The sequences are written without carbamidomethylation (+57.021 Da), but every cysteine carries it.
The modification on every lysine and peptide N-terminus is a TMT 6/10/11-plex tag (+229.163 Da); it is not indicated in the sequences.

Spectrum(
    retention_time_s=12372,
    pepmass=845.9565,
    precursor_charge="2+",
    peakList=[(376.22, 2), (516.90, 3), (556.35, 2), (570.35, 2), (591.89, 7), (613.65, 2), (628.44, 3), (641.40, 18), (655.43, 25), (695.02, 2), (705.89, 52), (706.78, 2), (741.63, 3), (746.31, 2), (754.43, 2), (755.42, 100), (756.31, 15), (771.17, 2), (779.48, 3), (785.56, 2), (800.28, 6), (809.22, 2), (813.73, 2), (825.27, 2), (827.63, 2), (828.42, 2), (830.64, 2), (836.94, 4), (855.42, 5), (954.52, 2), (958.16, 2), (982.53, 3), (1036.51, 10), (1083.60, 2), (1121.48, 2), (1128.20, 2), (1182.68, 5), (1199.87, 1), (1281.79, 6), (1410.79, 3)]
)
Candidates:
* VQVVPESDVVEVY - 90%
PTMs: only the fixed ones | Molecular formula: C74[13C]4H124N15[15N]O25 | Monoisotopic mass: 1689.9028 Da | Mass error: -2.6 ppm | Intensity explained: 18% | Backbone bonds with an ion: 6 of 12 | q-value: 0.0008 | From protein: Mitochondrial inner membrane m-AAA protease component paraplegin (Spg7, Q7TT47) | Location: 183-195 | Species: Rattus norvegicus | Neutral mass: 1689.898 Da
Matched peaks: 556.35 b3 | 655.43 b4 | 836.94 precursor-H2O++ | 1036.51 y9 | 1083.60 b8 | 1182.68 b9 | 1281.79 b10 | 1410.79 b11

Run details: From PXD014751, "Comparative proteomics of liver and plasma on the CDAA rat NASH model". The biological source of the sample is Rattus norvegicus. The sample: strain: Han Wistar (RjHan:WI); time: 12 weeks on diet; diet: CDAA and CSAA animals mixed in one TMT plex. Protein digestion was performed with trypsin. Precursors were fragmented using CID; instrument: Orbitrap Fusion Lumos. Fragment masses are of low resolution, good to about 0.5 m/z.